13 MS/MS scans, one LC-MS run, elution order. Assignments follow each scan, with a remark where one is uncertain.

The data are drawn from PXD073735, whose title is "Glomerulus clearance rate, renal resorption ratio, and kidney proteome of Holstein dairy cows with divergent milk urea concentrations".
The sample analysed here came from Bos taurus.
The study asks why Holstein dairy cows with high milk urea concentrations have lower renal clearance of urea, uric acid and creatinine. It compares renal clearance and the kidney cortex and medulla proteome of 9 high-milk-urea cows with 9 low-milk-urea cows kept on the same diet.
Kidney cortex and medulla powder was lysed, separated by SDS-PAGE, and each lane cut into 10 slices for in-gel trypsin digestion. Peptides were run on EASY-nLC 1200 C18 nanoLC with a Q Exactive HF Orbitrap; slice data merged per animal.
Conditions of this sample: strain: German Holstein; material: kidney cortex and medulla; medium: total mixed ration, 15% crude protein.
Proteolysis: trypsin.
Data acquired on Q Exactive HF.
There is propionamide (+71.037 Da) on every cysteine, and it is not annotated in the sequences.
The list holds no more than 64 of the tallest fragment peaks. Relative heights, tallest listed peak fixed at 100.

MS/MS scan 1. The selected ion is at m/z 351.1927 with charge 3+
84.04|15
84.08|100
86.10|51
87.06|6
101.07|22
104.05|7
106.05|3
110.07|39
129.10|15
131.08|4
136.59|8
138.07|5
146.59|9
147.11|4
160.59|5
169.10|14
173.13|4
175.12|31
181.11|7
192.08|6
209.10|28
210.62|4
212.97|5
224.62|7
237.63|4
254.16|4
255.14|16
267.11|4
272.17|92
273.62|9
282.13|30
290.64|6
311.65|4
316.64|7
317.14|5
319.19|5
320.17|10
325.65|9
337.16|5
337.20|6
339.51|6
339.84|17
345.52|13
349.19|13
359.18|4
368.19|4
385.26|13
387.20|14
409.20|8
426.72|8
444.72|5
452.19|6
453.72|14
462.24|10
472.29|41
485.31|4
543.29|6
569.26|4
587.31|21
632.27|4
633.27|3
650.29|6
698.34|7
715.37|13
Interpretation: KAHQDSLPR (confidence 0.99)
Calculated monoisotopic mass: 1050.5570 Da
Mass error: -0.7 ppm
Bond coverage: 8 of 8
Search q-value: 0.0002
Protein's organism: Bos taurus
Peptide ends: one end was not made by the enzyme
Order not shown by the fragments: none
Fragment annotation: 175.12 y1+; 272.17 y2+; 136.59 y2++; 385.26 y3+; 472.29 y4+; 587.31 y5+; 715.37 y6+; 426.72 y7++; 462.24 y8++; 337.20 b3+; 169.10 b3++; 290.64 b5++; 254.16 y2-H2O+; 255.14 y2-NH3+; 698.34 y6-NH3+; 349.19 y6-H2O++; 453.72 y8-NH3++; 319.19 b3-H2O+; 320.17 b3-NH3+; 160.59 b3-NH3++; 224.62 b4-NH3++; 282.13 b5-NH3++; 650.29 b6-NH3+; 325.65 b6-NH3++; 345.52 p-NH3+++; 181.11 int AH-CO; 209.10 int AH; 337.16 int AHQ; 452.19 int AHQD; 84.04 imm Q-NH3; 84.08 imm K-NH3; 86.10 imm L/I; 101.07 imm Q; 110.07 imm H

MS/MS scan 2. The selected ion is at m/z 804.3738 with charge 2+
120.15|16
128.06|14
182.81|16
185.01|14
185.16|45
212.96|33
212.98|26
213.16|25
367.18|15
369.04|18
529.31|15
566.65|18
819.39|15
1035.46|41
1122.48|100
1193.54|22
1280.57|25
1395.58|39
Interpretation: VLDSASSEDDLETAR (confidence 0.90)
Calculated monoisotopic mass: 1606.7322 Da
Mass error: +0.5 ppm
Bond coverage: 6 of 14
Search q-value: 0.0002
Protein's organism: Bos taurus
Peptide ends: one end was not made by the enzyme
Order not shown by the fragments: V1-L2, S7-E8, D9-R15
Fragment annotation: 819.39 y7+; 1035.46 y9+; 1122.48 y10+; 1193.54 y11+; 1280.57 y12+; 1395.58 y13+; 213.16 b2+; 185.16 a2+

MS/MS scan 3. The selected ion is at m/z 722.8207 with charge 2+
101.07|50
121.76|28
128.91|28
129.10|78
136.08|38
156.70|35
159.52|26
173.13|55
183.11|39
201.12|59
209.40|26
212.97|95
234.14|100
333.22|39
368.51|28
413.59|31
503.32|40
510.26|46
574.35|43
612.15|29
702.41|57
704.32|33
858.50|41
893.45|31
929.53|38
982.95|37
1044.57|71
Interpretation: KQEEEESSSSSSK picked at isotope +3 (confidence 0.60)
Fragment annotation: 234.14 y2+; 129.10 y1-H2O+; 101.07 imm Q

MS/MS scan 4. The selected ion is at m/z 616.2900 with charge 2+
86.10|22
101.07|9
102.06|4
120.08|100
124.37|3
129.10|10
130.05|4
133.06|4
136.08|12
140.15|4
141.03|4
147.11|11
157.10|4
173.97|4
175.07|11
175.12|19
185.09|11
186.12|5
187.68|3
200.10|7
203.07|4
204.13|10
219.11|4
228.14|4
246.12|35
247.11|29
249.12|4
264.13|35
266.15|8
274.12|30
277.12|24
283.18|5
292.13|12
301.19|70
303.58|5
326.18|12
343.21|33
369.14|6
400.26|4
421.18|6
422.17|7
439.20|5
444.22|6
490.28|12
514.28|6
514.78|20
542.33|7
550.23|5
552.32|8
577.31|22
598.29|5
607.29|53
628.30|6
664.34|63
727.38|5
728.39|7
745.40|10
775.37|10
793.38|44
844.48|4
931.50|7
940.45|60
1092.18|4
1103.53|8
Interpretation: QYFQ[+0.9840]SSFPAR (confidence 0.99)
Calculated monoisotopic mass: 1230.5669 Da
Mass error: -1.2 ppm
Bond coverage: 7 of 9
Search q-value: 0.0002
Protein's organism: Bos taurus
Order not shown by the fragments: Q1-Y2, P8-A9
Fragment annotation: 175.12 y1+; 343.21 y3+; 490.28 y4+; 577.31 y5+; 664.34 y6+; 793.38 y7+; 940.45 y8+; 292.13 b2+; 439.20 b3+; 326.18 y3-NH3+; 775.37 y7-H2O+; 274.12 b2-H2O+; 421.18 b3-H2O+; 422.17 b3-NH3+; 550.23 b4-H2O+; 101.07 a1+; 264.13 a2+; 607.29 p-H2O++; 175.07 int SS; 249.12 int FQ[+0.9840]-CO; 277.12 int FQ[+0.9840]; 120.08 imm F; 136.08 imm Y

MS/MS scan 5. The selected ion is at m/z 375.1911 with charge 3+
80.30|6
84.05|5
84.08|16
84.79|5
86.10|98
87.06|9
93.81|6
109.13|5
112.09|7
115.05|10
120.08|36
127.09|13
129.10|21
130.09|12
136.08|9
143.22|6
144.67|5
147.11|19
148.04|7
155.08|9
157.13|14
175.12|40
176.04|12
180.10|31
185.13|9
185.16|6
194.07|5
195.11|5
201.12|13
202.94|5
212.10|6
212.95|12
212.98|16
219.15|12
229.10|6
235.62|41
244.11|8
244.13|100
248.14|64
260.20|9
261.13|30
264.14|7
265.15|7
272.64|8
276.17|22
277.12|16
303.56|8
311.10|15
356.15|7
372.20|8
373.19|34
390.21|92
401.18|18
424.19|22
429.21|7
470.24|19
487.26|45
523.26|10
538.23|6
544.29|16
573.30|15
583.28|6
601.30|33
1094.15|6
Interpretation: IM[+31.9898]FVGGPNTR (confidence 0.85)
Calculated monoisotopic mass: 1122.5492 Da
Mass error: +2.0 ppm
Bond coverage: 8 of 9
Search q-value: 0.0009
Protein's organism: Bos taurus
Order not shown by the fragments: I1-M2
Fragment annotation: 175.12 y1+; 276.17 y2+; 390.21 y3+; 487.26 y4+; 244.13 y4++; 544.29 y5+; 272.64 y5++; 601.30 y6+; 277.12 b2+; 424.19 b3+; 523.26 b4+; 372.20 y3-H2O+; 373.19 y3-NH3+; 470.24 y4-NH3+; 235.62 y4-NH3++; 264.14 y5-NH3++; 115.05 int GG; 127.09 int GP-CO; 155.08 int GP; 212.10 int PN; 311.10 int M[+31.9898]F; 86.10 imm L/I; 87.06 imm N; 112.09 imm R-NH3; 120.08 imm F

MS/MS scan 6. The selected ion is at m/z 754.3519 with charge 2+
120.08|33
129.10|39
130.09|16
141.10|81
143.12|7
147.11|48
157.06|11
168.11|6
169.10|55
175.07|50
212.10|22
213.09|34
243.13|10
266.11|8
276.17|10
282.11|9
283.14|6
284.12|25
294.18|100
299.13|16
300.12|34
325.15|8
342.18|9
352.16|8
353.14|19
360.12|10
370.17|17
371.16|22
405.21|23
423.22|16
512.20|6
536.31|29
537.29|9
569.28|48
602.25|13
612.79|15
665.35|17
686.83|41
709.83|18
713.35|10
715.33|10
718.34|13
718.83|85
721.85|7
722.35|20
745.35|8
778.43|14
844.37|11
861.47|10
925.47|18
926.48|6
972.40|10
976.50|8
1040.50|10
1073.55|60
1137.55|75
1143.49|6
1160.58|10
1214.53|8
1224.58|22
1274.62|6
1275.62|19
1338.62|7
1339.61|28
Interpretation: APN[+0.9840]SPDM[+15.9949]LEIEFK (confidence 0.99)
Calculated monoisotopic mass: 1506.6912 Da
Mass error: -1.3 ppm
Bond coverage: 12 of 12
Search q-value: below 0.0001
Protein's organism: Bos taurus
Order not shown by the fragments: none
Fragment annotation: 147.11 y1+; 294.18 y2+; 423.22 y3+; 536.31 y4+; 665.35 y5+; 778.43 y6+; 925.47 y7+; 1040.50 y8+; 1137.55 y9+; 569.28 y9++; 1224.58 y10+; 612.79 y10++; 1339.61 y11+; 718.83 y12++; 169.10 b2+; 284.12 b3+; 371.16 b4+; 972.40 b9+; 1214.53 b11+; 129.10 y1-H2O+; 130.09 y1-NH3+; 276.17 y2-H2O+; 405.21 y3-H2O+; 976.50 y8-CH4SO+; 1073.55 y9-CH4SO+; 1160.58 y10-CH4SO+; 1275.62 y11-CH4SO+; 686.83 y12-CH4SO++; 709.83 y12-H2O++; 266.11 b3-H2O+; 353.14 b4-H2O+; 141.10 a2+; 722.35 p-CH4SO++; 745.35 p-H2O++; 213.09 int PN[+0.9840]; 243.13 int LE; 282.11 int PN[+0.9840]S-H2O; 300.12 int PN[+0.9840]S; 360.12 int PDM[+15.9949]; 512.20 int PN[+0.9840]SPD; 602.25 int PDM[+15.9949]LE; 715.33 int PDM[+15.9949]LEI; 120.08 imm F

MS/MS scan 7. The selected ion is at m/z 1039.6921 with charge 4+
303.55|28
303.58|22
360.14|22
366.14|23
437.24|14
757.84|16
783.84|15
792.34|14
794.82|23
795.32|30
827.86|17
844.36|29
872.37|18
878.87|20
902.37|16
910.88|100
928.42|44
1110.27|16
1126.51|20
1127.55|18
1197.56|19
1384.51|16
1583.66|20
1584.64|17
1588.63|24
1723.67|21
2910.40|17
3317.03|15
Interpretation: LGLGIDEDDPTADDSSAAVTEEMPPLEGDDDTSRM[+15.9949]EEVD picked at isotope +3 (confidence 0.60)
Fragment annotation: 1384.51 y12+; 1723.67 y15+; 910.88 y16++; 928.42 b9+; 1126.51 b11+; 1197.56 b12+; 878.87 y16-CH4SO++; 902.37 y16-NH3++; 1583.66 b16-H2O+

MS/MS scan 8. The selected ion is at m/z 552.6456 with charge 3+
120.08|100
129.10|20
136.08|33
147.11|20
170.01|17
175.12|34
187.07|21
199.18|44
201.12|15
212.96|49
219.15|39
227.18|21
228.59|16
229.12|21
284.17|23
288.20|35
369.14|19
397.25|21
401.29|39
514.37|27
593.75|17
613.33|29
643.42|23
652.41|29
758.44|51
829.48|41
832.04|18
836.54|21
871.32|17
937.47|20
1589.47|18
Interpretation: LLEEQLTADEILIR (confidence 0.99)
Calculated monoisotopic mass: 1654.9142 Da
Mass error: +0.5 ppm
Bond coverage: 9 of 13
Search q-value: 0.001
Protein's organism: Bos taurus
Peptide ends: one end was not made by the enzyme
Order not shown by the fragments: E3-Q5, L6-T7
Fragment annotation: 175.12 y1+; 288.20 y2+; 401.29 y3+; 514.37 y4+; 643.42 y5+; 758.44 y6+; 829.48 y7+; 227.18 b2+; 613.33 b5+; 199.18 a2+

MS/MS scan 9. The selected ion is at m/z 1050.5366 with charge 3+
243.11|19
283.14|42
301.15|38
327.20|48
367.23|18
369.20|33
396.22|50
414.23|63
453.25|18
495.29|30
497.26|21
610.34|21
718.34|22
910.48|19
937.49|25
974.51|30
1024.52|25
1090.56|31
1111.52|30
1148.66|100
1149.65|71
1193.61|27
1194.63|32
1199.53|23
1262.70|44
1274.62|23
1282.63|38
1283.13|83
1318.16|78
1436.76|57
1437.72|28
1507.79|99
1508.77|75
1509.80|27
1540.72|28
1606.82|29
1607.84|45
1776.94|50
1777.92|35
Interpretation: LVNSVAGCADDALAGLVACNPSLQLLQGHR picked at isotope +2 (confidence 0.90)
Calculated monoisotopic mass: 3146.5965 Da
Bond coverage: 13 of 29
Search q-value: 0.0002
Protein's organism: Bos taurus
Order not shown by the fragments: L1-N3, G7-A14, G15-L16, P21-L25, G28-R30
Fragment annotation: 369.20 y3+; 497.26 y4+; 610.34 y5+; 1148.66 y10+; 1262.70 y11+; 1436.76 y12+; 1507.79 y13+; 1606.82 y14+; 1776.94 y16+; 1282.63 y24++; 1318.16 y25++; 327.20 b3+; 414.23 b4+; 1508.77 y29-H2O++; 396.22 b4-H2O+; 495.29 b5-H2O+; 283.14 int VNS-H2O; 301.15 int VNS; 1283.13 y24++ iso1

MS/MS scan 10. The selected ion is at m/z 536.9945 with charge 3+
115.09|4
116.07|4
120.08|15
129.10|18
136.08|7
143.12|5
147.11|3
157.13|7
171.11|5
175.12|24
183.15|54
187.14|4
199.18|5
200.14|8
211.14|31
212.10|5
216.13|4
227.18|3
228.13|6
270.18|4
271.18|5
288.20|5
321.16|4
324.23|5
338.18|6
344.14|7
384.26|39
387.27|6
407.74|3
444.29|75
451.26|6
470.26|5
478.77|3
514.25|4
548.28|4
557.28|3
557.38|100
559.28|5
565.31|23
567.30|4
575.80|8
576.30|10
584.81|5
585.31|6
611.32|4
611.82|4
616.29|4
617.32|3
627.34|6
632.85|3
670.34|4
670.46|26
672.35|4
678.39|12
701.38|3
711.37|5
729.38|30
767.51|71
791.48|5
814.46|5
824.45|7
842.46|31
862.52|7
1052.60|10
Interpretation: SKAEE[+14.0157]LGLPILGVLR (confidence 0.45); alternatively SKAE[+14.0157]ELGLPILGVLR (confidence 0.45)
The doubt is over which residue is modified.
Protein's organism: Bos taurus
Fragment annotation (top candidate): 175.12 y1+; 288.20 y2+; 387.27 y3+; 444.29 y4+; 557.38 y5+; 670.46 y6+; 767.51 y7+; 384.26 y7++; 216.13 b2+; 559.28 b5+; 672.35 b6+; 729.38 b7+; 842.46 b8+; 470.26 b9++; 1052.60 b10+; 271.18 y2-NH3+; 711.37 b7-H2O+; 824.45 b8-H2O+; 701.38 a7+; 143.12 int LG-CO; 171.11 int LG; 183.15 int LP-CO; 199.18 int IL-CO; 200.14 int KA; 211.14 int LP; 227.18 int IL; 270.18 int LGV; 324.23 int LPI; 344.14 int AEE[+14.0157]

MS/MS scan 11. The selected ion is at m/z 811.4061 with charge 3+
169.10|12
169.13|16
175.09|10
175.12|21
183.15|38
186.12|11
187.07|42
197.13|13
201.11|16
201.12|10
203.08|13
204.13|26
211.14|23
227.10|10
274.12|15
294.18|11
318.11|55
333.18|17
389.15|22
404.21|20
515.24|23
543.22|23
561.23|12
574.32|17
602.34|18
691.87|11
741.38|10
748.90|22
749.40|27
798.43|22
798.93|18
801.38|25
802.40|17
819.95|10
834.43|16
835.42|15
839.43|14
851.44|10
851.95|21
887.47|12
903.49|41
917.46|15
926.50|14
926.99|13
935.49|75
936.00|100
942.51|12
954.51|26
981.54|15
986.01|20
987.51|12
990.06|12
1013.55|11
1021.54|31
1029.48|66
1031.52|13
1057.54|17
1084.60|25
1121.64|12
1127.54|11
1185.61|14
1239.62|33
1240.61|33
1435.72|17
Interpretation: GEMAATPAGFAQLTHLLM[+15.9949]GLAEGK picked at isotope +2 (confidence 0.90)
Calculated monoisotopic mass: 2429.2083 Da
Bond coverage: 13 of 23
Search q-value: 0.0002
Protein's organism: Bos taurus
Order not shown by the fragments: G1-E2, P7-A8, G9-F10, A11-L13, T14-L16, L17-M18, G19-L20, G23-K24
Fragment annotation: 204.13 y2+; 333.18 y3+; 404.21 y4+; 574.32 y6+; 834.43 y8+; 1185.61 y11+; 749.40 y14++; 851.44 y16++; 935.49 y18++; 986.01 y19++; 1021.54 y20++; 187.07 b2+; 318.11 b3+; 389.15 b4+; 561.23 b6+; 186.12 y2-H2O+; 903.49 y18-CH4SO++; 926.50 y18-H2O++; 926.99 y18-NH3++; 543.22 b6-H2O+; 274.12 int MAA; 851.95 y16++ iso1; 936.00 y18++ iso1

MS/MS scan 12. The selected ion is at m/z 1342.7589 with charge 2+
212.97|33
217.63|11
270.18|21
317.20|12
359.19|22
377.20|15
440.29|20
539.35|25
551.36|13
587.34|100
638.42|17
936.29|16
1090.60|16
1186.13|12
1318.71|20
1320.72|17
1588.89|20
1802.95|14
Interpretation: VVALVGVATAVDGLVTQFNQLPIETK picked at isotope +2 (confidence 0.60)
Fragment annotation: 377.20 y3+; 587.34 y5+; 1318.71 y11+; 270.18 b3+; 539.35 b6+; 638.42 b7+; 359.19 y3-H2O+

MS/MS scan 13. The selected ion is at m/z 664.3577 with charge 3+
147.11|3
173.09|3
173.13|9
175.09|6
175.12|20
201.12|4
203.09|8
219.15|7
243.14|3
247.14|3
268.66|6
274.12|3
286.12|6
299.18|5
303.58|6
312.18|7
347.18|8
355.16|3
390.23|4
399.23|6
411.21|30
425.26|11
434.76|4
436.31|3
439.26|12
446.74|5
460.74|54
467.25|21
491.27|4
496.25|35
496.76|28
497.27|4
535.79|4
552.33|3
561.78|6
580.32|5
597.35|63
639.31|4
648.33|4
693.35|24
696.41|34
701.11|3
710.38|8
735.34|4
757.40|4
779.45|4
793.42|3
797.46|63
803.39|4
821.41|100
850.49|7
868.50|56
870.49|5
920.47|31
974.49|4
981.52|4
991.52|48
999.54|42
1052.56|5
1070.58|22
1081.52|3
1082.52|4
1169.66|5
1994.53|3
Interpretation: no confident match